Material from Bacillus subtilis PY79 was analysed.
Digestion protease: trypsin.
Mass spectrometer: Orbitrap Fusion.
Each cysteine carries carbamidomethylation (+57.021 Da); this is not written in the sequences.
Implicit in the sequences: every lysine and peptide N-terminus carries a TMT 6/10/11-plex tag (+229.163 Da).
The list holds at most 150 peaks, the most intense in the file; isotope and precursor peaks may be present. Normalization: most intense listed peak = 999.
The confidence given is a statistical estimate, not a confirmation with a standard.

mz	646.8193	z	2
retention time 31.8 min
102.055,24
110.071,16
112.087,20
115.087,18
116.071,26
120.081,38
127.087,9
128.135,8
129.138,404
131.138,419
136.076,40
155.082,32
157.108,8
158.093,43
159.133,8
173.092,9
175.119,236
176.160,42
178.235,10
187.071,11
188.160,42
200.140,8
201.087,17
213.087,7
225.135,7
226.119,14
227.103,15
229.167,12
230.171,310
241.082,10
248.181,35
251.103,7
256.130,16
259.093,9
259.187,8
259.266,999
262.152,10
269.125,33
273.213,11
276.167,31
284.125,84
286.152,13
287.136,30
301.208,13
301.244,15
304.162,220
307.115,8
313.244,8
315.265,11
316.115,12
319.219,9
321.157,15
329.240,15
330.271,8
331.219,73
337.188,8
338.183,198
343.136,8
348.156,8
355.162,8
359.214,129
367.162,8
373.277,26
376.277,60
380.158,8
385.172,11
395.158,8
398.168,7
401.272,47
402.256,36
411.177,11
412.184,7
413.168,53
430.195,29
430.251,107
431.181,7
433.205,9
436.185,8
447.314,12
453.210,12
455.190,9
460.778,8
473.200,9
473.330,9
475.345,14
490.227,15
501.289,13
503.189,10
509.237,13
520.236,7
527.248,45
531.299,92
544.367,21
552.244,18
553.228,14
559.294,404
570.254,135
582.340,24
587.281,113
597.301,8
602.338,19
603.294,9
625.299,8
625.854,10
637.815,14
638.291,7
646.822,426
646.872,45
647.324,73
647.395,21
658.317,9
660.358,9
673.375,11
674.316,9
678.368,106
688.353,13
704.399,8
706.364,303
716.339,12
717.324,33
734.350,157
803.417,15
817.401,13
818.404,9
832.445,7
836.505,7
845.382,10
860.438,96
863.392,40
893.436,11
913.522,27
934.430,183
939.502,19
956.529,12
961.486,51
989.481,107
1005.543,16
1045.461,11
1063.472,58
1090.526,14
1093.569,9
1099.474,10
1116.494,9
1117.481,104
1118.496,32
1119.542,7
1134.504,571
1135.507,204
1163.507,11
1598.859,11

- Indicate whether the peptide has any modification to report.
  No modification to report.

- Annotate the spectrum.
  102.055 is imm. E | 112.087 is imm. R-17 | 120.081 is imm. F | 127.087 is internal-PG-28 | 128.135 is reporter | 129.138 is reporter | 131.138 is reporter | 155.082 is internal-PG | 157.108 is y1-18 | 158.093 is y1-17 | 173.092 is internal-AE-28 | 175.119 is y1 | 187.071 is internal-GE | 201.087 is internal-AE | 230.171 is tag ion | 241.082 is internal-EE-18 | 259.093 is internal-EE | 284.125 is internal-PGE | 286.152 is y2-18 | 287.136 is y2-17 | 304.162 is y2 | 316.115 is internal-GEE | 331.219 is a1 | 348.156 is internal-AEF | 359.214 is b1 | 402.256 is a2 | 413.168 is internal-PGEE | 430.251 is b2 | 433.205 is y3 | 473.200 is y4-17 | 490.227 is y4 | 531.299 is a3 | 559.294 is b3 | 570.254 is y5-17 | 587.281 is y5 | 637.815 is precursor-18^2+ | 646.822 is precursor^2+ | 647.324 is precursor^2+ iso1 | 678.368 is a4 | 688.353 is b4-18 | 706.364 is b4 | 716.339 is y6-18 | 717.324 is y6-17 | 734.350 is y6 | 803.417 is b5 | 832.445 is a6 | 845.382 is y7-18 | 860.438 is b6 | 863.392 is y7 | 934.430 is y8 | 961.486 is a7 | 989.481 is b7

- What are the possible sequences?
  * EAEFPGEER	confident, 99%

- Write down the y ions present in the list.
  y1, y2, y3, y4, y5, y6, y7 and y8.

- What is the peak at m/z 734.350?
  Assignment for m/z 734.350: y6, i.e. the last 6 residues (FPGEER), charge 1+.

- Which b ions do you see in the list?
  b1, b2, b3, b4, b5, b6 and b7.

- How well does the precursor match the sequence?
  m/z (calc) = 646.8196; error = -0.5 ppm.